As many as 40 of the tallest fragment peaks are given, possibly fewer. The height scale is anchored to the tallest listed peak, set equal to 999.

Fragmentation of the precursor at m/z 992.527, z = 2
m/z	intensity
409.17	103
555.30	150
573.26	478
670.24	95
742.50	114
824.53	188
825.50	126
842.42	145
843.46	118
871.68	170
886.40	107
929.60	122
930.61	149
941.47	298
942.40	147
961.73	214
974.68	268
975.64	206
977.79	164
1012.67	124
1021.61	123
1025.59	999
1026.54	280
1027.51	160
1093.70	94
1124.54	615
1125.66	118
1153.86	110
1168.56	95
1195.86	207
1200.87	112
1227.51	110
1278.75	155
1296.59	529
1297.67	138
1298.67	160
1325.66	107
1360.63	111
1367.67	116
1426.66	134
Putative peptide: ETSLEGATAVPLEIPPSHK[+8.0142] - 90%
Mods: a heavy SILAC label on K19; Calculated mass: 1983.0404 Da; Explained intensity: 58%; Backbone bonds with an ion: 7 of 18; From protein: Nascent polypeptide-associated complex subunit alpha, muscle-specific form (Naca, P70670)
Assigned peaks: y5-H2O (555.30), y5 (573.26), b7-H2O (670.24), b9-H2O (842.42), b10-H2O (941.47), b10-H2O isotope (942.40), y9 (1025.59), y9 isotope (1026.54), y10 (1124.54), y10 isotope (1125.66), y11 (1195.86), y12-H2O (1278.75), y12 (1296.59), y12 isotope (1297.67), b13 (1298.67), y13 (1367.67)

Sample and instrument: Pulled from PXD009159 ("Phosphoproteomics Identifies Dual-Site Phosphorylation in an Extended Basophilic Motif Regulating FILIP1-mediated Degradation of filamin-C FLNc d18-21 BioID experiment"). Species of origin: Mus musculus. Sample details: strain: C2; material: myotubes; treatment: electrical pulse stimulation 4 h; time: differentiation day 4; extract: streptavidin pull-down of biotinylated proteins; mixed conditions: BirA* control, BirA*-FLNc d18-21 with biotin, BirA*-FLNc d18-21 without biotin. Cleavage enzyme: trypsin. The instrument used was LTQ Orbitrap Elite. The fragment scans are low resolution (about ±0.5 m/z).